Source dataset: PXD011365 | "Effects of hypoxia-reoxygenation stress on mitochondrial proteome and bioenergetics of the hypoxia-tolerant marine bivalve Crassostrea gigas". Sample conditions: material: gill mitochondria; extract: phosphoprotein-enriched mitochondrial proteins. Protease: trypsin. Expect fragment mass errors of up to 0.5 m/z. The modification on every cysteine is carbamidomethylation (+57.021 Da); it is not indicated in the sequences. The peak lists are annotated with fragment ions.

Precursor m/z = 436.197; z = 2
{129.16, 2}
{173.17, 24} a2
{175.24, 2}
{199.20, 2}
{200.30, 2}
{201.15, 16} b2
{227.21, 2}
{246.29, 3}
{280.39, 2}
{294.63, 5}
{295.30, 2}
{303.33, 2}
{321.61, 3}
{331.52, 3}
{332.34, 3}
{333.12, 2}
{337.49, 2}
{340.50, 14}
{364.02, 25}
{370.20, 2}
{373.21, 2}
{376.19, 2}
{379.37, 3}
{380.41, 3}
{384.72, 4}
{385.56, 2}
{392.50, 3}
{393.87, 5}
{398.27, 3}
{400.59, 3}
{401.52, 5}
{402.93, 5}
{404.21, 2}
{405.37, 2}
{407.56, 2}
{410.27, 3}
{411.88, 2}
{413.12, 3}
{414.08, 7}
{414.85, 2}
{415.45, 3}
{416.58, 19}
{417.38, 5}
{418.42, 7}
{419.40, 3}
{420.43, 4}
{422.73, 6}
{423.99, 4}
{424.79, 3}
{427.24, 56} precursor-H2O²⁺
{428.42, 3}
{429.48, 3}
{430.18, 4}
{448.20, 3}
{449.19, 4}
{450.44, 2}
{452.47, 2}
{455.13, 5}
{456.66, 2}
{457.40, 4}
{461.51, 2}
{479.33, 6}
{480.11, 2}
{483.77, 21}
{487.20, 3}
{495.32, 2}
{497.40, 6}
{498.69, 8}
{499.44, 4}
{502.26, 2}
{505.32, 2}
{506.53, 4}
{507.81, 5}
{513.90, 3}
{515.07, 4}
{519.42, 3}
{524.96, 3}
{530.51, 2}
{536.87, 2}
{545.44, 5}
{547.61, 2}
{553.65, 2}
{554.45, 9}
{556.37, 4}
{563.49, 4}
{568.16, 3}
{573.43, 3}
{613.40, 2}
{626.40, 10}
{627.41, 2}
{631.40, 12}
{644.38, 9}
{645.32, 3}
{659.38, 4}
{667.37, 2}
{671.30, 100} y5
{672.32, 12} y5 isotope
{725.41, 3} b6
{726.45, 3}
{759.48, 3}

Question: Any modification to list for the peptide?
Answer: Yes, oxidation on M6.

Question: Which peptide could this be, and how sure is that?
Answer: TVDDFM[+15.9949]K [0.90]

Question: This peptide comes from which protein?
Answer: Protein disulfide-isomerase (CGI_10019057, K1QCC9), residues 600 to 606 (not unique: other genes encoding it, 10).